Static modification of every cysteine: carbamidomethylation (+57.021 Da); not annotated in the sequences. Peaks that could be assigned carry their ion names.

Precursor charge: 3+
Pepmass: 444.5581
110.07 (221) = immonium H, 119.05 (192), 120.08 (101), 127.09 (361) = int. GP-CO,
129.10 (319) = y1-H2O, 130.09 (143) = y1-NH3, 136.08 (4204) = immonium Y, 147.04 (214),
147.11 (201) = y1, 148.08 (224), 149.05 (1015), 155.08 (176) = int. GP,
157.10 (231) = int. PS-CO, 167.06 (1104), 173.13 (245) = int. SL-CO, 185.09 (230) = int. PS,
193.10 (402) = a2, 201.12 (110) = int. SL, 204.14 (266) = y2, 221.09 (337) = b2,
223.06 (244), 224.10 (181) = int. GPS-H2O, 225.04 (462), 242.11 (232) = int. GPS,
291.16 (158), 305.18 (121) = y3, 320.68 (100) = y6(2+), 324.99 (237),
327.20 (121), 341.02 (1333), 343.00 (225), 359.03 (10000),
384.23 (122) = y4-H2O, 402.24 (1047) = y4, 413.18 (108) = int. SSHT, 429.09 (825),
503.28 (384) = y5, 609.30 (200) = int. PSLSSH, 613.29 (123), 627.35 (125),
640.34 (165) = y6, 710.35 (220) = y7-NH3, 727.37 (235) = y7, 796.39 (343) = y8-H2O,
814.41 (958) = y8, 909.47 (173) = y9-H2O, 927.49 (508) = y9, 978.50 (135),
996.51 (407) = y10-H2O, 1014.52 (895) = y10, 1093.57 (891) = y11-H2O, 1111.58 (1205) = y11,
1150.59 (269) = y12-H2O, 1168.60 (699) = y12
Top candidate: YGPSLSSHTPTGK (prob. 99%)
Mass error: +0.6 ppm
Matched intensity: 50%
Backbone bonds with an ion: 12 of 12
Precursor neutral mass: 1330.652 Da
Order not shown by the fragments: none

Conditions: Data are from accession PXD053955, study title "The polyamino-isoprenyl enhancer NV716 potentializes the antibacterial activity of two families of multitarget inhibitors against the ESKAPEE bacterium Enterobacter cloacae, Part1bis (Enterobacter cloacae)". Taxonomy: Enterobacter cloacae. Recorded for this sample: strain: ATCC 23355; material: cell lysate; extract: streptavidin enrichment of click-labelled proteins. Proteins were subjected to digestion with trypsin. The instrument was Q Exactive Plus. Note that fragments of known charge are reported as if singly charged.